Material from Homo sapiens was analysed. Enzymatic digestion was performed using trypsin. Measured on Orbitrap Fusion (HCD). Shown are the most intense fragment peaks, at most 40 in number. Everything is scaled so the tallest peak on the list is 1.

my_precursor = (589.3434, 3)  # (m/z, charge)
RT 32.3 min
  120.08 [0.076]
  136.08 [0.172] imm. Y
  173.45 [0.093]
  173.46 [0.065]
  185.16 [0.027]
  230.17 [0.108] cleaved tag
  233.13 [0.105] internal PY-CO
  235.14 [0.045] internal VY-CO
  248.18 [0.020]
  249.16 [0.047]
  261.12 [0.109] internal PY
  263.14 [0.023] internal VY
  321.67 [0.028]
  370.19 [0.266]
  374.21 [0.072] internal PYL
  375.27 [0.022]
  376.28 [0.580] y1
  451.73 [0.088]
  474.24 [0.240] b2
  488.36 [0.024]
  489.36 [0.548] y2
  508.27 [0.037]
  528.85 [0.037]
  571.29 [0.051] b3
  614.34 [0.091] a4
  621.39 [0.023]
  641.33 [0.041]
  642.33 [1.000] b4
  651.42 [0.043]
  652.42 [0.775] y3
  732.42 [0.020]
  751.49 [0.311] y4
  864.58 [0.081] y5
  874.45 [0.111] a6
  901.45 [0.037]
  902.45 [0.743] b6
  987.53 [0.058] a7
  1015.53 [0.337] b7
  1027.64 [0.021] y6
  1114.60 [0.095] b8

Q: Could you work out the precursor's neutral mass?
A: That works out to 1765.008 Da: (m/z − 1.00728) × 3.

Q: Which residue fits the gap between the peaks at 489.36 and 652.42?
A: For a gap of 163.06, the match is tyrosine (Y), with residue mass 163.06.

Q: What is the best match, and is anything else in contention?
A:
1. (tmt)-EDPAPYLVYLK(tmt): high